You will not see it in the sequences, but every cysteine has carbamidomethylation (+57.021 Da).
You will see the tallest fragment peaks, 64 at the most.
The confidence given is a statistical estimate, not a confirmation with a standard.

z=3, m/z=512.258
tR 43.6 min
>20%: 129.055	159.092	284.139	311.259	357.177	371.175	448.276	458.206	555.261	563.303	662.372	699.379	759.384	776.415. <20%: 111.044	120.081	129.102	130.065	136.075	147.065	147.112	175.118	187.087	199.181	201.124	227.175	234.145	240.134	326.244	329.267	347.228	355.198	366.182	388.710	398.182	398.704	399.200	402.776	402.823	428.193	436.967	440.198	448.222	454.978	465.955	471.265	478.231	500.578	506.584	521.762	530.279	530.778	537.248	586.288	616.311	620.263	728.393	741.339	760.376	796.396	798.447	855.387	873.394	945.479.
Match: EKSMPWNVDTLSK (99%)
Formula: C67H107N17O22S | Cleavages seen: 8 of 12 | Organism: Homo sapiens
Fragment ions: 129.102 is y1-H2O, 147.112 is y1, 159.092 is imm(W), 201.124 is int(LS), 234.145 is y2, 240.134 is b2-H2O, 284.139 is int(PW), 347.228 is y3, 371.175 is b6-H2O²⁺, 388.710 is y7²⁺, 398.182 is int(PWN), 428.193 is b7-H2O²⁺, 448.276 is y4, 458.206 is b4-H2O, 506.584 is precursor-NH3³⁺, 521.762 is y9-NH3²⁺, 530.279 is y9²⁺, 530.778 is y9²⁺ M+1, 555.261 is b5-H2O, 563.303 is y5, 662.372 is y6, 741.339 is b6-H2O, 759.384 is y7-NH3, 776.415 is y7, 855.387 is b7-H2O, 873.394 is b7

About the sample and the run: The sample was taken from Homo sapiens. Cleaved with trypsin. The experiment used HCD for fragmentation.